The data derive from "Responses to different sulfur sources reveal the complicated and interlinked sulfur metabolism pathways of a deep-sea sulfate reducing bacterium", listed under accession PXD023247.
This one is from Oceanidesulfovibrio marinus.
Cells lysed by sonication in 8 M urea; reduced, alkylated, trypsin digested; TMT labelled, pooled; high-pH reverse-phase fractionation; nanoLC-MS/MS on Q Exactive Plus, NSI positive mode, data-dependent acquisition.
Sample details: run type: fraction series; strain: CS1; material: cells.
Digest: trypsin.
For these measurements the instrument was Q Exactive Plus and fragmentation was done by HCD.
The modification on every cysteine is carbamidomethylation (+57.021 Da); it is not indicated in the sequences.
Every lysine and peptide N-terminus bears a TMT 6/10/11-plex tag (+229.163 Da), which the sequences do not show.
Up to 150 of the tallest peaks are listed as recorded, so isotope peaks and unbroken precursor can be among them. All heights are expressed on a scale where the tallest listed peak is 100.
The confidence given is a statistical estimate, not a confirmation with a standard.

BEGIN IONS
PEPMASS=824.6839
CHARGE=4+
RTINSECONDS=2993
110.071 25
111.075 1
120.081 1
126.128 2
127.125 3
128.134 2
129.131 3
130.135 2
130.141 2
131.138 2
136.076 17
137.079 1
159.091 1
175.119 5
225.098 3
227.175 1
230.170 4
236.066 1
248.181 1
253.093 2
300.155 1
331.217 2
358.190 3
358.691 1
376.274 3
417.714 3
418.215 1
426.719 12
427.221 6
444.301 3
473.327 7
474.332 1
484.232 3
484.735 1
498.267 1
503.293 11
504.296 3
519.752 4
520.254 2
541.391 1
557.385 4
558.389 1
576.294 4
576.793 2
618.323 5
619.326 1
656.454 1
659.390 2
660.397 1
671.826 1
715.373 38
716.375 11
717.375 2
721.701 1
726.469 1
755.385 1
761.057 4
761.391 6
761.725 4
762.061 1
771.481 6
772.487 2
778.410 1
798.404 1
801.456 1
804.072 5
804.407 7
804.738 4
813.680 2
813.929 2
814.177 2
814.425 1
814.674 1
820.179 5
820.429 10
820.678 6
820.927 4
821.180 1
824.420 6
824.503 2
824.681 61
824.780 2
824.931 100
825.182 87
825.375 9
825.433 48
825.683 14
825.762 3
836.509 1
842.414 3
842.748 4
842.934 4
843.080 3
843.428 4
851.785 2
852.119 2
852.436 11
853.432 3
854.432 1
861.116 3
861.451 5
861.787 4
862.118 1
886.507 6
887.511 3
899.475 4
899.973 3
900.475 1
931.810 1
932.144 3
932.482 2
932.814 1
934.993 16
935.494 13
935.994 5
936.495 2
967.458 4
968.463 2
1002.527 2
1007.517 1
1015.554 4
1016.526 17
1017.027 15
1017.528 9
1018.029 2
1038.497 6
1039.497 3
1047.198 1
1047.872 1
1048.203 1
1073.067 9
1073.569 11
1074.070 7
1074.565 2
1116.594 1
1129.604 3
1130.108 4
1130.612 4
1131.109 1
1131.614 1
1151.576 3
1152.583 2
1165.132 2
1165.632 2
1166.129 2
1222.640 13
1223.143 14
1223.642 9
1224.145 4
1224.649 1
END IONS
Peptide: TLIVDDETPARDELAYLLADHPDVQTR - 0.99
Modified residues: only the fixed ones
Mass error: +3.9 ppm
Share of listed intensity explained: 91%
Neutral mass: 3294.706 Da
Order taken from the database: P9-D12, V24-Q25
Assignments: 110.07 -> imm(H); 111.08 -> imm(H) 13C; 126.13 -> tag reporter; 127.13 -> tag reporter; 128.13 -> tag reporter; 129.13 -> tag reporter; 130.14 -> tag reporter; 130.14 -> tag reporter; 131.14 -> tag reporter; 136.08 -> imm(Y); 137.08 -> imm(Y) 13C; 175.12 -> y1; 225.10 -> DH-28 internal; 227.18 -> LI internal; 230.17 -> cleaved tag; 253.09 -> DH internal; 300.16 -> LAD internal; 331.22 -> b1; 358.19 -> y6^2+; 358.69 -> y6^2+ 13C; 417.71 -> y7-18^2+; 418.22 -> y7-18^2+ 13C; 426.72 -> y7^2+; 427.22 -> y7^2+ 13C; 444.30 -> b2; 484.23 -> y8^2+; 484.74 -> y8^2+ 13C; 503.29 -> y4; 504.30 -> y4 13C; 519.75 -> y9^2+; 520.25 -> y9^2+ 13C; 557.39 -> b3; 558.39 -> b3 13C; 576.29 -> y10^2+; 576.79 -> y10^2+ 13C; 618.32 -> y5; 619.33 -> y5 13C; 656.45 -> b4; 715.37 -> y6; 716.38 -> y6 13C; 717.38 -> y6 13C2; 761.06 -> y20^3+; 761.39 -> y20^3+ 13C; 761.73 -> y20^3+ 13C2; 762.06 -> y20^3+ 13C3; 771.48 -> b5; 772.49 -> b5 13C; 778.41 -> b12^2+; 804.07 -> y21^3+; 804.41 -> y21^3+ 13C; 804.74 -> y21^3+ 13C2; 820.18 -> p-18^4+; 820.43 -> p-17^4+; 820.68 -> p-17^4+ 13C; 820.93 -> p-17^4+ 13C2; 821.18 -> p-17^4+ 13C3; 824.68 -> p^4+; 824.93 -> p^4+ 13C; 825.18 -> p^4+ 13C2; 825.43 -> p^4+ 13C3; 842.41 -> y22^3+; 842.75 -> y22^3+ 13C; 842.93 -> b13^2+; 843.08 -> y22^3+ 13C2; 843.43 -> b13^2+ 13C; 852.44 -> y7; 853.43 -> y7 13C; 854.43 -> y7 13C2; 861.12 -> b21^3+; 861.45 -> b21^3+ 13C; 861.79 -> b21^3+ 13C2; 862.12 -> b21^3+ 13C3; 886.51 -> b6; 887.51 -> b6 13C; 899.48 -> b14^2+; 899.97 -> b14^2+ 13C; 900.48 -> b14^2+ 13C2; 931.81 -> b23^3+; 932.14 -> b23^3+ 13C; 932.48 -> b23^3+ 13C2; 932.81 -> b23^3+ 13C3; 934.99 -> b15^2+; 935.49 -> b15^2+ 13C; 935.99 -> b15^2+ 13C2; 936.50 -> b15^2+ 13C3; 967.46 -> y8; 968.46 -> y8 13C; 1007.52 -> b25^3+; 1015.55 -> b7; 1016.53 -> b16^2+; 1017.03 -> b16^2+ 13C; 1017.53 -> b16^2+ 13C2; 1018.03 -> b16^2+ 13C3; 1038.50 -> y9; 1039.50 -> y9 13C; 1073.07 -> b17^2+; 1073.57 -> b17^2+ 13C; 1074.07 -> b17^2+ 13C2; 1074.57 -> b17^2+ 13C3; 1116.59 -> b8; 1129.60 -> b18^2+; 1130.11 -> b18^2+ 13C; 1130.61 -> b18^2+ 13C2; 1131.11 -> b18^2+ 13C3; 1151.58 -> y10; 1152.58 -> y10 13C; 1165.13 -> b19^2+; 1165.63 -> b19^2+ 13C; 1166.13 -> b19^2+ 13C2; 1222.64 -> b20^2+; 1223.14 -> b20^2+ 13C; 1223.64 -> b20^2+ 13C2; 1224.15 -> b20^2+ 13C3